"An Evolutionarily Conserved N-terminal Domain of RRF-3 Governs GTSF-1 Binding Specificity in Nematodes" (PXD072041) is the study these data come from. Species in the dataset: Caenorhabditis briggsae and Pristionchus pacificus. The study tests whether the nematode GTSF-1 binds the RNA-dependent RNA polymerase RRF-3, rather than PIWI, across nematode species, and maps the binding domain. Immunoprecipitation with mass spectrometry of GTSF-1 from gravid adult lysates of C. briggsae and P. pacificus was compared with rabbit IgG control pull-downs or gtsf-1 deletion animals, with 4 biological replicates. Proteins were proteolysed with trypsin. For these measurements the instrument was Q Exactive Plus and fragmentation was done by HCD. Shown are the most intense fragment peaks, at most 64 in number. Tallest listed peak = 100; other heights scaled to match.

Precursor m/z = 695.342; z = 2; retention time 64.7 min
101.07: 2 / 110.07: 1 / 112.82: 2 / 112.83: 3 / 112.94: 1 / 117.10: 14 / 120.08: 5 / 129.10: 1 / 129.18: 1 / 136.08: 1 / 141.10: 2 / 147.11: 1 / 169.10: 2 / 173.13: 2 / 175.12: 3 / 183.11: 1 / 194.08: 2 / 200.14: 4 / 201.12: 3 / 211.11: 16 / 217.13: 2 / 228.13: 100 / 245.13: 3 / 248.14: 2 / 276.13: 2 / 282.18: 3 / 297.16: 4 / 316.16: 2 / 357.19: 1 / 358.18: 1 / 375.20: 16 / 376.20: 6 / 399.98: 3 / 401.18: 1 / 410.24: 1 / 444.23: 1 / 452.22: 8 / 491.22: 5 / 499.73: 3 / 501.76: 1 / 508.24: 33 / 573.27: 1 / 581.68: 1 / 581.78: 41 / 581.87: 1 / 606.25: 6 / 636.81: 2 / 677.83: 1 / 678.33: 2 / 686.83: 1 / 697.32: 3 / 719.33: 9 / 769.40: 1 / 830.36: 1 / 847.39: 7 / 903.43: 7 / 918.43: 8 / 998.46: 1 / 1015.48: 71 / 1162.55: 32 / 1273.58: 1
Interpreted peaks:
mz,ion
101.07,immonium Q
120.08,immonium F
141.10,internal PA-CO
169.10,internal PA
175.12,y1
200.14,a2
211.11,b2-NH3
217.13,internal FP-CO
228.13,b2
245.13,internal FP
248.14,internal QF-CO
276.13,internal QF
297.16,internal PAQ
316.16,internal FPA
358.18,b3-NH3
375.20,b3
376.20,y3
410.24,internal PAQL
444.23,internal QFPA
491.22,y4
499.73,y9-NH3²⁺
508.24,y9²⁺
573.27,y10-NH3²⁺
581.78,y10²⁺
606.25,y5
636.81,y11-H2O²⁺
686.83,precursor-NH3²⁺
719.33,y6
830.36,y7-NH3
847.39,y7
918.43,y8
998.46,y9-NH3
1015.48,y9
1162.55,y10
1273.58,y11-NH3
Peptide candidates:
  VQFPAQLDDNSR [99%]
Chemical formula: C59H92N18O21 | Monoisotopic mass: 1388.6684 Da | Intensity explained: 85% | Backbone bonds with an ion: 9 of 11 | Order taken from the database: V1-Q2, N10-S11